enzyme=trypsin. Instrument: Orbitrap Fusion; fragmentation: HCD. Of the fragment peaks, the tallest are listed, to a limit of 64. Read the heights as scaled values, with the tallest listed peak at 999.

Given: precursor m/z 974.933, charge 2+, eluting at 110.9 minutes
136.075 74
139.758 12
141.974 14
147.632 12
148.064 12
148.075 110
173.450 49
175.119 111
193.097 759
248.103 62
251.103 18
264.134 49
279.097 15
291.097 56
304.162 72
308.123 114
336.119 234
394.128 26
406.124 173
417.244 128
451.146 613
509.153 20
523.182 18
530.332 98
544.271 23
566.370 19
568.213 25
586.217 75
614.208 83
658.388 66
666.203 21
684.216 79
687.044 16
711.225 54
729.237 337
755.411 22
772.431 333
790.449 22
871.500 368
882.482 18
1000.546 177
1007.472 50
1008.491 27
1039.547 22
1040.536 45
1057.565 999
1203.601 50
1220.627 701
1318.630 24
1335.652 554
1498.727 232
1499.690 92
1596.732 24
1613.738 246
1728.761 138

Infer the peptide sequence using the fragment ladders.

The precursor appears at m/z 974.933 with charge 2+; its neutral mass is 1947.851 Da.

y-ion ladder, read starting at the C-terminus, from H2O plus a proton (19.018):
y1 175.119: +156.101 = R
y2 304.162: +129.043 = E
y3 417.244: +113.082 = L/I
y4 530.332: +113.088 = L/I
y5 658.388: +128.056 = Q
y6 772.431: +114.043 = N
y7 871.500: +99.069 = V
y8 1000.546: +129.046 = E
y9 1057.565: +57.019 = G
y10 1220.627: +163.062 = Y
y11 1335.652: +115.025 = D
y12 1498.727: +163.075 = Y
y13 1613.738: +115.011 = D
y14 1728.761: +115.023 = D
Interval from the last y ion to the full peptide (MH+): 220.10 = Y with the terminal +57.02

b series read N-terminus first; origin at a proton (1.007):
b? 336.119: +335.112 = unidentified residues
b? 451.146: +115.027 = D
b? 614.208: +163.062 = Y
b? 729.237: +115.029 = D

Record: peptide [+57.0215]-YDDYDYGEVNQLLER, matched; mass 1947.849 Da, calculated. Caveat: nothing in these steps tells L from I.

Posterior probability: 85%
Fragment ions: 175.119: y_1 +R, 304.162: y_2 +E, 417.244: y_3 +L, 530.332: y_4 +L, 658.388: y_5 +Q, 772.431: y_6 +N, 871.500: y_7 +V, 1000.546: y_8 +E, 1057.565: y_9 +G, 1220.627: y_10 +Y, 1335.652: y_11 +D, 1498.727: y_12 +Y, 1613.738: y_13 +D, 1728.761: y_14 +D, 336.119: b_2 +[+57.0215]-YD, 451.146: b_3 +D, 614.208: b_4 +Y, 729.237: b_5 +D, 755.411: y_6-17, 1039.547: y_9-18, 1040.536: y_9-17, 1203.601: y_10-17, 1318.630: y_11-17, 1596.732: y_13-17, 711.225: b_5-18, 193.097: a_1, 308.123: a_2, 586.217: a_4, 251.103: int. DY-28, 279.097: int. DY, 394.128: int. DDY, 509.153: int. DDYD, 136.075: immonium Y